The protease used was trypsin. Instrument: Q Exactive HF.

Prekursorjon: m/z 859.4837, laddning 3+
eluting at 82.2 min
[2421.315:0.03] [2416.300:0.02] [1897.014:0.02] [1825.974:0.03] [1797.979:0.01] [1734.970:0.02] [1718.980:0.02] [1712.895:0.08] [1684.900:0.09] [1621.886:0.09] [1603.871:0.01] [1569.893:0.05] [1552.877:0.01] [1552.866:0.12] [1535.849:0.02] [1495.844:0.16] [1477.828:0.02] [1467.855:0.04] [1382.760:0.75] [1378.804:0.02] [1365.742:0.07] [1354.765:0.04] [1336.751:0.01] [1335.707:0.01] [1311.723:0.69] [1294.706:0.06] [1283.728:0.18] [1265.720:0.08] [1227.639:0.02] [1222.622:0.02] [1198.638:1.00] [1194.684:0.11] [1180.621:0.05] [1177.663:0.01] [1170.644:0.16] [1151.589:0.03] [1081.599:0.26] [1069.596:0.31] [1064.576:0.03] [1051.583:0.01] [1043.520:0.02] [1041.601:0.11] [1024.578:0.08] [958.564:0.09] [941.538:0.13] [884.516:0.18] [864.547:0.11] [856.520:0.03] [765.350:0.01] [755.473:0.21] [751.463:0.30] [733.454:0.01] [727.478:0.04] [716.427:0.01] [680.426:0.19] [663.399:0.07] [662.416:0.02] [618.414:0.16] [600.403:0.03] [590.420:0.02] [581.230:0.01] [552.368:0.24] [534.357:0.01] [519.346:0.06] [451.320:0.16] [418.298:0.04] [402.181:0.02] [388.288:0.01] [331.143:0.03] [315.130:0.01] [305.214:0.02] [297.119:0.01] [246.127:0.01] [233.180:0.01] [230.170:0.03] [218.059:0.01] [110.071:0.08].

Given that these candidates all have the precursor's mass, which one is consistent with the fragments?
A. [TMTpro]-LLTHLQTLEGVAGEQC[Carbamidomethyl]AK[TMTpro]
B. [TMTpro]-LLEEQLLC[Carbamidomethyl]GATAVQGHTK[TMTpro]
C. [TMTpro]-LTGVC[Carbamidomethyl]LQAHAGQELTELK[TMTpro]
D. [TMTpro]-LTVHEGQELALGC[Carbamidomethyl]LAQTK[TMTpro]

Chosen: D ([TMTpro]-LTVHEGQELALGC[Carbamidomethyl]LAQTK[TMTpro]). Match counts for b and y ions: 2 for A, 4 for B, 3 for C and 25 for D.

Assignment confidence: 99%
Fragment ions: imm H 110.071; int GC[Carbamidomethyl] 218.059; int EGQ-H2O 297.119; cleaved tag 305.214; int EGQ 315.130; int LGC[Carbamidomethyl] 331.143; int ALGC[Carbamidomethyl] 402.181; b1 418.298; y1 451.320; b2 519.346; y2-H2O 534.357; y2 552.368; a3 590.420; b3-H2O 600.403; b3 618.414; y3-H2O 662.416; y3-NH3 663.399; y3 680.426; a4 727.478; y4-H2O 733.454; y4 751.463; b4 755.473; a5 856.520; y5 864.547; b5 884.516; b6 941.538; y6 1024.578; a7 1041.601; b7-H2O 1051.583; y7-NH3 1064.576; b7 1069.596; y7 1081.599; a8 1170.644; y8-NH3 1177.663; b8-H2O 1180.621; y8 1194.684; b8 1198.638; y9 1265.720; a9 1283.728; b9-NH3 1294.706; b9 1311.723; a10 1354.765; b10-NH3 1365.742; y10 1378.804; b10 1382.760; a11 1467.855; b11-H2O 1477.828; b11 1495.844; b12-NH3 1535.849; b12 1552.866; a13 1684.900; b13 1712.895; a14 1797.979; b14 1825.974; b15 1897.014